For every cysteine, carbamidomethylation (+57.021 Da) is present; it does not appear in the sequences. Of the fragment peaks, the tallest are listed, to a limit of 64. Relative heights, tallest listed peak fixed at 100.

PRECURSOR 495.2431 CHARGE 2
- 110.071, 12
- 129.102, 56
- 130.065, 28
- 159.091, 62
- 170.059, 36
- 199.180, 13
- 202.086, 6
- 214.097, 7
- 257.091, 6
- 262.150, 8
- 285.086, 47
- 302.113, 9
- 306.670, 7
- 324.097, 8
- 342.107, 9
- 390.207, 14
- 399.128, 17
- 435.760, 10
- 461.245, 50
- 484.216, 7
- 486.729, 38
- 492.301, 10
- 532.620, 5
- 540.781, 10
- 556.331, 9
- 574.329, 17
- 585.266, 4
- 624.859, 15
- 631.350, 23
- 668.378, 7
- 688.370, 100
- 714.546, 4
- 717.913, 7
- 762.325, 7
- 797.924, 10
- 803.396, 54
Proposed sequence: WDGGLAQSR
How sure: confident, 99%
Competing matches: -
Elemental formula: C42H64N14O14; Theoretical neutral mass: 988.4726 Da; Error: -1.0 ppm; Cleavages seen: 7 of 8; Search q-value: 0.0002; Taxon: Mycolicibacterium smegmatis
Labelled peaks: 262.150 = y2+ | 390.207 = y3+ | 461.245 = y4+ | 574.329 = y5+ | 631.350 = y6+ | 688.370 = y7+ | 803.396 = y8+ | 302.113 = b2+ | 486.729 = precursor-NH3++ | 159.091 = W immonium

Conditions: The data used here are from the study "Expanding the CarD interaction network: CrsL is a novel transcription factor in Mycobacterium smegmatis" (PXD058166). The sample was taken from Mycolicibacterium smegmatis. Experimental condition: material: cells; genotype: wild type (untagged); time: stationary phase (24 h); medium: Middlebrook 7H9 with 0.2% glycerol and 0.05% Tween 80; extract: anti-FLAG immunoprecipitation eluate. Cleaved with trypsin. Fragmentation: HCD; instrument: Orbitrap Fusion Lumos.